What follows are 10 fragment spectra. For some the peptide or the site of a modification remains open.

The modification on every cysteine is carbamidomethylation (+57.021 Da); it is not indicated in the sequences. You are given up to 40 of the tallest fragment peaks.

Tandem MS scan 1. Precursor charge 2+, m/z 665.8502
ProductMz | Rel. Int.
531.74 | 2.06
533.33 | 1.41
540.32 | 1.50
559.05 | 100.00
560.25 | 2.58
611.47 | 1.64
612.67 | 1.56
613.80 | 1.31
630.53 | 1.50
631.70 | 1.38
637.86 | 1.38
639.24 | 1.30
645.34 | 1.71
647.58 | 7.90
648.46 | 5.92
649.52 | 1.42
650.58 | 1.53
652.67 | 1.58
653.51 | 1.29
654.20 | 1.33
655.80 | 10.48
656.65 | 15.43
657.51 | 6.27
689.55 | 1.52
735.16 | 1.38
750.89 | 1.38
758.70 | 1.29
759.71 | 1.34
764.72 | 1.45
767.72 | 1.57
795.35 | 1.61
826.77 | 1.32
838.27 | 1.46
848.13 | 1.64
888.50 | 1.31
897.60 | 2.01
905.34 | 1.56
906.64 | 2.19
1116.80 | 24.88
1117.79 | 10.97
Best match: TIPLEIMVDGDK
Confidence: highly likely
Formula: C58H99N13O20S
Share of listed intensity explained: 71%
Source protein: peptidylprolyl isomerase (SELMODRAFT_413851, D8RQF0)
Fragment assignments:
906.64	y8
1116.80	y10
559.05	y10 2+
897.60	b8
647.58	y6-NH3
656.65	p-H2O 2+
1117.79	y10 M+1

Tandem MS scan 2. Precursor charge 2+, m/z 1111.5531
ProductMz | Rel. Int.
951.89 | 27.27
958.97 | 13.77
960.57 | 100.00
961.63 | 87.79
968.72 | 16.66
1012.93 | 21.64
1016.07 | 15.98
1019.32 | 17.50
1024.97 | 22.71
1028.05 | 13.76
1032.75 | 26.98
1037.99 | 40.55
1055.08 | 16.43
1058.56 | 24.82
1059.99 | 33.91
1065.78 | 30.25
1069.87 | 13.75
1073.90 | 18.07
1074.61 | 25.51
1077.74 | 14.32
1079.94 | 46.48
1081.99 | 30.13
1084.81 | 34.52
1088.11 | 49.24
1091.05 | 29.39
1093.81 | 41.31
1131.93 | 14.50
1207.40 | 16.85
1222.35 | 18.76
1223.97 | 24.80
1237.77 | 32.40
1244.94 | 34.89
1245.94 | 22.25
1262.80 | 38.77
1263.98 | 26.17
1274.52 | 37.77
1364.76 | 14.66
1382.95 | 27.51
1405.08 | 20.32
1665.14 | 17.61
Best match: SDGVQLTATLYLPPDYEPSR
Confidence: about even
Fragment assignments:
960.57	y8
1262.80	b12
1263.98	b12 M+1

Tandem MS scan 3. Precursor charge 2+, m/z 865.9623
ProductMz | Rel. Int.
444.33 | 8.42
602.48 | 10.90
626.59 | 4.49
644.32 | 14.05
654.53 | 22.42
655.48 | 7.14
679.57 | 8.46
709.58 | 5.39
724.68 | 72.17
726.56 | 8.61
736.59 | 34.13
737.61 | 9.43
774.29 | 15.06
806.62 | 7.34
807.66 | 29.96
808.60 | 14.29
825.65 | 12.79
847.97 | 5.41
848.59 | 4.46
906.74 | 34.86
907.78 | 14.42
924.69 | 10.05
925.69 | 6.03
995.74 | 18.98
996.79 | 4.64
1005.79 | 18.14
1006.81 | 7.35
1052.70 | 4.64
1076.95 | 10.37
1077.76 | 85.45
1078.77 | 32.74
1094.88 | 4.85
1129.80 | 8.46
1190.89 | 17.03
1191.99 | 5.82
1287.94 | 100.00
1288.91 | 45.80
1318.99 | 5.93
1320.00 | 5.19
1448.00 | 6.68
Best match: LAVCPLPSSGFPTSGIK
Confidence: highly likely
Formula: C78H127N19O23S
Share of listed intensity explained: 61%
Fragment assignments:
602.48	y6
806.62	y8
1077.76	y11
1190.89	y12
1287.94	y13
1448.00	y14
724.68	y14 2+
774.29	y15 2+
444.33	b4
654.53	b6
1129.80	b11
626.59	a6
655.48	b6 M+1
1078.77	y11 M+1
1191.99	y12 M+1
1288.91	y13 M+1

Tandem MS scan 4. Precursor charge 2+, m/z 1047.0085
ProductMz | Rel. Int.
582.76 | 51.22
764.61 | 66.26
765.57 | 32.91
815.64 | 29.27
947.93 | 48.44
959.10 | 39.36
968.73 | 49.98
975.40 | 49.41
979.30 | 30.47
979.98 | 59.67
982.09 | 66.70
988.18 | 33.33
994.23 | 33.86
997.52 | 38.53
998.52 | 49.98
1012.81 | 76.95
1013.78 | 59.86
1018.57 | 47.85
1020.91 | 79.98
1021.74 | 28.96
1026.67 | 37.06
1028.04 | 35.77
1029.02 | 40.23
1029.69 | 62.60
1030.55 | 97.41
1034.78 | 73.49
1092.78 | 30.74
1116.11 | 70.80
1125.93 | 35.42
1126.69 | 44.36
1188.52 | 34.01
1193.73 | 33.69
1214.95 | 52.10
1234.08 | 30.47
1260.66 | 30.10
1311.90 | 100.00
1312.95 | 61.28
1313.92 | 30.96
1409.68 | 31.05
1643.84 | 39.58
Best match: VTFGDYVWITFDQAFQR
Confidence: highly likely
Formula: C100H137N23O27
Share of listed intensity explained: 27%
Fragment assignments:
764.61	y6
1012.81	y8
1125.93	y9
1311.90	y10
968.73	b8
1643.84	b14
765.57	y6 M+1
1013.78	y8 M+1
1312.95	y10 M+1

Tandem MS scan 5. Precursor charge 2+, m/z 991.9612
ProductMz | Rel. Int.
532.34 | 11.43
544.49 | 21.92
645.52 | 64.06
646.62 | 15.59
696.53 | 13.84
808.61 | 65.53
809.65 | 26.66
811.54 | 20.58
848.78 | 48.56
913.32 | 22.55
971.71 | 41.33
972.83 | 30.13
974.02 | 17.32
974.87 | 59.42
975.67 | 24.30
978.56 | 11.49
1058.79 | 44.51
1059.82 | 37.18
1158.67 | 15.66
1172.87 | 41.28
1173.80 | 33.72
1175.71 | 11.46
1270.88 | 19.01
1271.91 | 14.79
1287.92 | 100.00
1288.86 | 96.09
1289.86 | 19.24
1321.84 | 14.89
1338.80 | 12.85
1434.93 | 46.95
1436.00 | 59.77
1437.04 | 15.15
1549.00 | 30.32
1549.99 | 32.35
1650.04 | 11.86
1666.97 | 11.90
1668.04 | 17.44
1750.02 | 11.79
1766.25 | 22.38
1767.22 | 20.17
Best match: ASEFNFDNSYYTNLVAK
Confidence: almost certain
Formula: C90H127N21O30
Share of listed intensity explained: 77%
Fragment assignments:
544.49	y5
645.52	y6
808.61	y7
971.71	y8
1058.79	y9
1172.87	y10
1287.92	y11
1434.93	y12
1549.00	y13
848.78	y14 2+
913.32	y15 2+
696.53	b6
811.54	b7
1175.71	b10
1338.80	b11
1666.97	b14
1270.88	y11-NH3
532.34	b5-NH3
1158.67	b10-NH3
1321.84	b11-NH3
1650.04	b14-NH3
646.62	y6 M+1
809.65	y7 M+1
972.83	y8 M+1
1059.82	y9 M+1
1173.80	y10 M+1
1271.91	y11-NH3 M+1
1288.86	y11 M+1
1549.99	y13 M+1

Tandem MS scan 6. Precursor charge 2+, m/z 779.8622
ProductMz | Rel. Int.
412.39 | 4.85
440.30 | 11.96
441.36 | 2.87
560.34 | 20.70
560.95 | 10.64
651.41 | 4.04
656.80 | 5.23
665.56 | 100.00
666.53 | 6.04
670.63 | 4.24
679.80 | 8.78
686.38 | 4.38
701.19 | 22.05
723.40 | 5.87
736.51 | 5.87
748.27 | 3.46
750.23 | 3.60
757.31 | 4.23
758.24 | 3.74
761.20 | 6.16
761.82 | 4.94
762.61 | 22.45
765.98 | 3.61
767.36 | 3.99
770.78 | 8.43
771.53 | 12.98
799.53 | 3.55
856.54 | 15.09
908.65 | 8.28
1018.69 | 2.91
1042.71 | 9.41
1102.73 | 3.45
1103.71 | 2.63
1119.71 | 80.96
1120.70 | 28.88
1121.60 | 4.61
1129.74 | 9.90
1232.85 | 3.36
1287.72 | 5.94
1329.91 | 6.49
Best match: TGAPLPNGDDNSCLK
Confidence: highly likely
Formula: C63H103N19O25S
Share of listed intensity explained: 66%
Fragment assignments:
736.51	y6
908.65	y8
1119.71	y10
560.34	y10 2+
1232.85	y11
1329.91	y12
665.56	y12 2+
701.19	y13 2+
440.30	b5
651.41	b7
1102.73	y10-NH3
412.39	a5
770.78	p-H2O 2+
441.36	b5 M+1
1103.71	y10-NH3 M+1
1120.70	y10 M+1

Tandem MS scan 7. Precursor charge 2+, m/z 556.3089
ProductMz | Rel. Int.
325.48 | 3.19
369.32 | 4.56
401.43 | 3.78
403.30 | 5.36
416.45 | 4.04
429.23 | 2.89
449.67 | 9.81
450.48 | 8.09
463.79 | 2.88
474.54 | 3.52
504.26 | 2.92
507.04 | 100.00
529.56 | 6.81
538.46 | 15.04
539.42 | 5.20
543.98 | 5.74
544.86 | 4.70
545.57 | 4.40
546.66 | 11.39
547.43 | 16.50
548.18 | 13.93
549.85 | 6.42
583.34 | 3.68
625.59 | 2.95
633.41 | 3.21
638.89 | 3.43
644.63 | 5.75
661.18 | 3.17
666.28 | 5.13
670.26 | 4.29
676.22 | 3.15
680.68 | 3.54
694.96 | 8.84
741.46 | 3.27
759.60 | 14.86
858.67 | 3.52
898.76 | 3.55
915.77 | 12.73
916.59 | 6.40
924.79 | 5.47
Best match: VPGVDDLGLAR
Confidence: almost certain
Formula: C48H82N14O16
Share of listed intensity explained: 54%
Source protein: Uncharacterized protein AIR3L5-1 (AIR3L5-1, D8SR27)
Fragment assignments:
416.45	y4
529.56	y5
644.63	y6
759.60	y7
858.67	y8
915.77	y9
507.04	y10 2+
449.67	y9-H2O 2+
325.48	a4
547.43	p-H2O 2+
916.59	y9 M+1

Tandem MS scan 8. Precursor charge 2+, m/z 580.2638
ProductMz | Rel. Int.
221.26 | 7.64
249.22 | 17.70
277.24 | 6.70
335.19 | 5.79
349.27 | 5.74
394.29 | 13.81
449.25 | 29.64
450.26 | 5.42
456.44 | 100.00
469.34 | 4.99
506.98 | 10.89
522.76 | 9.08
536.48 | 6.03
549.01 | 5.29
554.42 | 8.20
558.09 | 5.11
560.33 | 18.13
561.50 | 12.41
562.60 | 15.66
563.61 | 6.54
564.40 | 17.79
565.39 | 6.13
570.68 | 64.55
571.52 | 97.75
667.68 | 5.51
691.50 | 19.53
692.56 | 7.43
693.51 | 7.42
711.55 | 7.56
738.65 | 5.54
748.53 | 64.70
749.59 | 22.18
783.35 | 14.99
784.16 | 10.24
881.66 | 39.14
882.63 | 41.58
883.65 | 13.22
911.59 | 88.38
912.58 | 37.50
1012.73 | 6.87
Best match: FTYGLENCR
Confidence: almost certain
Formula: C50H74N14O16S
Share of listed intensity explained: 69%
Source protein: Cyanovirin-N domain-containing protein (SELMODRAFT_429355, D8T5W8)
Fragment assignments:
335.19	y2
449.25	y3
691.50	y5
748.53	y6
911.59	y7
456.44	y7 2+
1012.73	y8
506.98	y8 2+
249.22	b2
469.34	b4
711.55	b6
560.33	y4-H2O
394.29	b3-H2O
564.40	b5-H2O
221.26	a2
554.42	a5
571.52	p-H2O 2+
450.26	y3 M+1
565.39	b5-H2O M+1
692.56	y5 M+1
749.59	y6 M+1
912.58	y7 M+1

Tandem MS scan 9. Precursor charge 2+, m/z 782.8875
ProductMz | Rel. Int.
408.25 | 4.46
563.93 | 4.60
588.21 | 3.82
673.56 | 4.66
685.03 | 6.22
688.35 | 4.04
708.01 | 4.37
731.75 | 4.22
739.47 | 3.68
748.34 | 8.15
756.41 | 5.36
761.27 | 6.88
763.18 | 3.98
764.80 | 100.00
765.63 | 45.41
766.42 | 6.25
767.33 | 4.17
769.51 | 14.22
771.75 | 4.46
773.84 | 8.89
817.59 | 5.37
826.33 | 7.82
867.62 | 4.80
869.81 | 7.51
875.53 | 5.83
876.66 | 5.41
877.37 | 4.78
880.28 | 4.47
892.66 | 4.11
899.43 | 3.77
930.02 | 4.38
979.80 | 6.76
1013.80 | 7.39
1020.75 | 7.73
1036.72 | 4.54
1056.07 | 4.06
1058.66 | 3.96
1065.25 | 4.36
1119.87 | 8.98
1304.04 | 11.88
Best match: DFVLSWSNAVLADQ
Confidence: about even
Fragment assignments:
748.34	b6
1020.75	b9
1119.87	b10
1304.04	b12
773.84	p-H2O 2+

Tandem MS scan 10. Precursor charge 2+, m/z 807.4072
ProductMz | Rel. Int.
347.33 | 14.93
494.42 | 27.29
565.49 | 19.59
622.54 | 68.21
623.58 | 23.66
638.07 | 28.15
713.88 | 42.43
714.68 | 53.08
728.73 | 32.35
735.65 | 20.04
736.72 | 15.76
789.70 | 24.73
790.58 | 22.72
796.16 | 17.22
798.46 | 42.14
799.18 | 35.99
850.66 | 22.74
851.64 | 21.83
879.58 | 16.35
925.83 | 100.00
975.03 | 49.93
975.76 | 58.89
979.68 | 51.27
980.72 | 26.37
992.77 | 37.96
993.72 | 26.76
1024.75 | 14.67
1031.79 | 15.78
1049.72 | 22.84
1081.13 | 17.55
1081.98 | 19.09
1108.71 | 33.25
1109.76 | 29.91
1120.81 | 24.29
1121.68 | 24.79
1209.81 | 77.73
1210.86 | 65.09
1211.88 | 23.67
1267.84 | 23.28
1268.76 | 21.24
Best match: ASFVTEEDIGAFTVK
Confidence: almost certain
Formula: C73H112N16O25
Share of listed intensity explained: 53%
Fragment assignments:
347.33	y3
494.42	y4
565.49	y5
622.54	y6
735.65	y7
850.66	y8
979.68	y9
1108.71	y10
1209.81	y11
728.73	y13 2+
879.58	b8
992.77	b9
1049.72	b10
1120.81	b11
1267.84	b12
798.46	p-H2O 2+
623.58	y6 M+1
980.72	y9 M+1
993.72	b9 M+1
1210.86	y11 M+1
1268.76	b12 M+1

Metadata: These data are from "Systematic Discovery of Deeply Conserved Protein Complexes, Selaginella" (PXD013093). Sampled organism(s): Selaginella moellendorffii. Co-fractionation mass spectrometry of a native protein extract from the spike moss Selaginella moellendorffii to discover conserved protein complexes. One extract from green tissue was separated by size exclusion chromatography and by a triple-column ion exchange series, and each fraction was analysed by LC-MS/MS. Native extract in Tris/NaCl/NP40 buffer; SEC or triple-column ion exchange (PolyWax, PolyWax, PolyCAT) HPLC fractionation; SP3 or ultrafiltration buffer exchange, reduction/alkylation, trypsin digest, C18 desalting; 75 min data-dependent LC-MS/MS on Orbitrap Fusion/Lumos. Digestion enzyme: trypsin. What were the spectra measured on? Orbitrap Fusion Lumos. Fragment tolerance: 0.5 m/z.